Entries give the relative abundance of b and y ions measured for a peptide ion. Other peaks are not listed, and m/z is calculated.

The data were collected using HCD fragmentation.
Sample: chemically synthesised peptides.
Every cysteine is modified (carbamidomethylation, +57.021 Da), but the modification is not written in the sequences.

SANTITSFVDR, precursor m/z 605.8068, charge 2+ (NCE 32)
159.0764 10 b2
175.1190 10 y1
273.1194 6 b3
290.1459 4 y2
374.1670 18 b4
389.2143 4 y3
487.2511 4 b5
536.2827 7 y4
588.2988 7 b6
623.3148 20 y5
724.3624 100 y6
837.4465 38 y7
938.4942 15 y8
1052.5371 9 y9

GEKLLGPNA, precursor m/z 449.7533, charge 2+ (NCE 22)
187.0713 24 b2
204.0979 9 y2
301.1506 19 y3
315.1663 6 b3
348.2080 8 b7²⁺
358.1721 100 y4
405.2294 20 b8²⁺
428.2504 22 b4
471.2562 13 y5
541.3344 98 b5
584.3402 10 y6
598.3559 31 b6
695.4086 15 b7
712.4352 43 y7
809.4516 10 b8

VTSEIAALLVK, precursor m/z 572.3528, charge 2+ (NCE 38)
147.1128 34 y1
201.1234 59 b2
246.1812 46 y2
288.1554 4 b3
359.2653 49 y3
364.2574 3 y7²⁺
417.1980 8 b4
472.3493 33 y4
543.3865 43 y5
614.4236 100 y6
727.5076 63 y7
856.5502 27 y8
943.5823 60 y9
1044.6299 23 y10

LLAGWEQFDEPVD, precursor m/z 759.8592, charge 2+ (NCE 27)
134.0448 4 y1
227.1754 14 b2
233.1132 8 y2
298.2125 4 b3
330.1660 100 y3
459.2086 3 y4
541.3133 13 b5
670.3559 9 b6
798.4145 16 b7
945.4828 10 b8
1060.5098 19 b9
1189.5524 75 b10

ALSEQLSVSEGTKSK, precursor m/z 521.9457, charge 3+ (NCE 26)
147.1128 2 y1
185.1284 13 b2
368.6954 2 y7²⁺
461.7456 1 y9²⁺
518.2877 3 y10²⁺
520.3090 3 y5
582.3170 6 y11²⁺
646.8383 6 y12²⁺
649.3515 2 y6
690.3542 100 y13²⁺
736.3835 5 y7
746.8963 4 y14²⁺
835.4520 2 y8
922.4840 5 y9
1035.5681 2 y10

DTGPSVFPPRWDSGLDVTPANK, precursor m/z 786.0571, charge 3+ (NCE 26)
147.1128 3 y1
217.0819 4 b2
261.1557 5 y2
429.2456 14 y4
530.2933 5 y5
557.2566 8 b6
629.3617 4 y6
704.3250 6 b7
744.3887 6 y7
778.3968 4 y14²⁺
826.9232 80 y15²⁺
900.4574 100 y16²⁺
949.9916 10 y17²⁺
993.5076 13 y18²⁺
1001.5262 4 y10
1042.0339 12 y19²⁺
1070.5447 10 y20²⁺

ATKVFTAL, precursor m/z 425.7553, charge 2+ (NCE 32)
132.1019 100 y1
173.0921 13 b2
203.1390 26 y2
301.1870 8 b3
400.2554 14 b4
547.3239 18 b5
648.3715 14 b6
719.4086 13 b7

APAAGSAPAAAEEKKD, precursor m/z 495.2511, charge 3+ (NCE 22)
169.0972 29 b2
240.1343 18 b3
311.1714 16 b4
360.1821 4 y6²⁺
390.2347 4 y3
395.7007 6 y7²⁺
455.2249 2 b6
479.7456 14 y9²⁺
515.2642 4 y10²⁺
519.2773 2 y4
526.2620 6 b7
558.7802 8 y11²⁺
587.2910 59 y12²⁺
622.8095 51 y13²⁺
623.3148 27 b8
648.3199 4 y5
658.3281 100 y14²⁺
694.3519 6 b9
706.8544 10 y15²⁺
719.3570 6 y6
765.3890 4 b10
790.3941 2 y7
958.4840 4 y9

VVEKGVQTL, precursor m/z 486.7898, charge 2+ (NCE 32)
132.1019 79 y1
199.1441 87 b2
233.1496 100 y2
257.1552 2 b5²⁺
328.1867 11 b3
361.2082 13 y3
370.7187 7 b7²⁺
421.2425 5 b8²⁺
456.2816 7 b4
513.3031 31 b5
612.3715 35 b6
645.3930 24 y6
740.4301 43 b7
774.4356 96 y7
841.4778 14 b8
873.5040 37 y8

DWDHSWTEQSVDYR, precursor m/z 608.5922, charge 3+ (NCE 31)
175.1190 11 y1
276.6425 3 y4²⁺
302.1135 4 b2
320.1585 1 y5²⁺
338.1823 100 y2
384.1878 2 y6²⁺
414.1590 2 b6²⁺
453.2092 37 y3
464.6828 3 b7²⁺
529.2042 3 b8²⁺
552.2776 23 y4
554.1994 10 b4
636.7495 1 b10²⁺
639.3097 66 y5
641.2314 16 b5
767.3682 33 y6
827.3107 10 b6
896.4108 9 y7
928.3584 10 b7
997.4585 2 y8
1057.4010 8 b8
1185.4596 2 b9

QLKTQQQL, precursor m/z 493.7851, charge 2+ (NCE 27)
132.1019 14 y1
242.1499 61 b2
260.1605 9 y2
364.2085 20 b6²⁺
428.2378 31 b7²⁺
599.3511 9 b5
617.3253 6 y5
727.4097 38 b6
745.4203 100 y6
855.4683 16 b7

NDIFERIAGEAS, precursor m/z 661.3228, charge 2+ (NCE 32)
106.0499 14 y1
177.0870 30 y2
230.0771 83 b2
343.1612 46 b3
363.1510 3 y4
388.1903 2 b6²⁺
434.1881 2 y5
490.2296 2 b4
573.2829 2 b10²⁺
703.3734 12 y7
775.3734 22 b6
832.4159 29 y8
888.4574 15 b7
959.4945 28 b8
979.4843 100 y9
1016.5160 13 b9
1092.5684 27 y10
1145.5586 36 b10
1207.5953 2 y11
1216.5957 2 b11